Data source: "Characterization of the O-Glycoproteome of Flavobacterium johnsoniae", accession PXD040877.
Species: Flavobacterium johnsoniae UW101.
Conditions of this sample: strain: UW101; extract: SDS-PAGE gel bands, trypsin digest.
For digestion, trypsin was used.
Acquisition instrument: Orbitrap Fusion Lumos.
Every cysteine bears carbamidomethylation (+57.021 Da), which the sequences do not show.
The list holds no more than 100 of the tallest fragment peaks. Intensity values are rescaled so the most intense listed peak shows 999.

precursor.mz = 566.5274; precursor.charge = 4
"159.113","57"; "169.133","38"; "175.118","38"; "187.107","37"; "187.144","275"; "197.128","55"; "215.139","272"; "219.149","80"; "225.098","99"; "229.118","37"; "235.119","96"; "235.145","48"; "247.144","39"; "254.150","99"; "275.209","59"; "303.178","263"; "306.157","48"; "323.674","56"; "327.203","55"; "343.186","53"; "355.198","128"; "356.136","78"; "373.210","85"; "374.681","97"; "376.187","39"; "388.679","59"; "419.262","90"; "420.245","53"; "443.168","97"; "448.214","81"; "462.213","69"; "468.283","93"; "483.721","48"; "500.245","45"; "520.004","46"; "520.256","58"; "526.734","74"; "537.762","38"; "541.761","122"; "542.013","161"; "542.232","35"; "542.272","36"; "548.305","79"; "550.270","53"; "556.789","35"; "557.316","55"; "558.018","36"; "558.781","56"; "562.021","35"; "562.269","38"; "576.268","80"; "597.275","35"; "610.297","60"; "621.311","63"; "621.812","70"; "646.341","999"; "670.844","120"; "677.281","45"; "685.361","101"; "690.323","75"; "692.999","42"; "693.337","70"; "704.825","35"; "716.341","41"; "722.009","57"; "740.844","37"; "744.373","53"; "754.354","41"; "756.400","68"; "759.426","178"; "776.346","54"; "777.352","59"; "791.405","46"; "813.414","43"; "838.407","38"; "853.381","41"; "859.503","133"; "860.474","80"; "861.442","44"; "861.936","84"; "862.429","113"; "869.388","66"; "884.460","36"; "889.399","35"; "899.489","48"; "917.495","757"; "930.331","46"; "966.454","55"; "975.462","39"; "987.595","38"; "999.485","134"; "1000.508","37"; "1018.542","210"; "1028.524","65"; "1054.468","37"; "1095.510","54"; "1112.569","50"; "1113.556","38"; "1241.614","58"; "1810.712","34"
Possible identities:
- VSHW(diox)PHFVEIDQAHESGKK (probable, 90%)
Precursor mass error: -0.6 ppm
Cleavages seen: 15 of 18
Protein's organism: Flavobacterium johnsoniae
Stretches of unproven order: H3-W4, S16-G17
Peak labels:
ion	m/z
a2	159.11
b2	187.11
y2	275.21
b3-18	306.16
y6^2	343.19
internal FVE	376.19
b6^2	388.68
y4	419.26
internal SHW(diox)	443.17
b7^2	462.21
y9^2	500.25
y17^4	520.00
y17^4 M+1	520.26
y18^4	541.76
y18^4 M+1	542.01
b4	542.23
y14^3	542.27
y5	548.31
y10^2	556.79
p-18^4	562.02
p-17^4	562.27
b9^2	576.27
internal PHFVE	610.30
y11^2	621.31
y11^2 M+1	621.81
y12^2	670.84
y6	685.36
b11^2	690.32
y17^3	693.00
y17^3 M+1	693.34
y18^3	722.01
y13^2	744.37
b12^2	754.35
y7	756.40
b6	776.35
y15^2	861.44
y8	884.46
y9	999.49
y10	1112.57
y11	1241.61